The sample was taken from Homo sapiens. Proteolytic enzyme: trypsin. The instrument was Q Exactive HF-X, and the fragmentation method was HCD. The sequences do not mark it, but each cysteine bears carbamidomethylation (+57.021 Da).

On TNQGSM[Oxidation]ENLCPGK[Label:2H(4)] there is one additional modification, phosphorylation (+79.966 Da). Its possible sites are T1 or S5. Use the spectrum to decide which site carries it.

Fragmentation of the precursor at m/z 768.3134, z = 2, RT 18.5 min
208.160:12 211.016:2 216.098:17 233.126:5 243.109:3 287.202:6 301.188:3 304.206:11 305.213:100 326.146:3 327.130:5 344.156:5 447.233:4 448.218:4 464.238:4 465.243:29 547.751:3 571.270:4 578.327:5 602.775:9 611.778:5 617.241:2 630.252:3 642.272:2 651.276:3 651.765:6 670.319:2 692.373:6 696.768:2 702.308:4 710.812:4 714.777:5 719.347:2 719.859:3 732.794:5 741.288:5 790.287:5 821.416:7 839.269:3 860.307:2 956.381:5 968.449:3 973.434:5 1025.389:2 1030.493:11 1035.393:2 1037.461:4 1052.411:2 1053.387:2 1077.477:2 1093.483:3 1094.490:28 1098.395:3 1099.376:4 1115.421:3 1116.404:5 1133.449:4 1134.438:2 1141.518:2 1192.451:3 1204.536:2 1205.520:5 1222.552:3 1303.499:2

Looking at b2 at 216.098 and b3 at 344.156, the match is with S5, not with T1. So it is S5: TNQGS[Phospho]M[Oxidation]ENLCPGK[Label:2H(4)].

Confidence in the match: confident
Fragment annotation: 208.160: y2; 216.098: b2; 243.109: internal NQ; 287.202: y3-H2O; 305.213: y3; 326.146: b3-H2O; 327.130: b3-NH3; 344.156: b3; 447.233: y4-H2O; 448.218: y4-NH3; 465.243: y4; 547.751: y10-H3PO4^2; 578.327: y5; 611.778: y11-H3PO4^2; 617.241: b6-H3PO4; 651.765: y11-H2O^2; 692.373: y6; 821.416: y7; 968.449: y8; 1037.461: y9-H3PO4; 1094.490: y10-H3PO4; 1222.552: y11-H3PO4; 1303.499: y11-NH3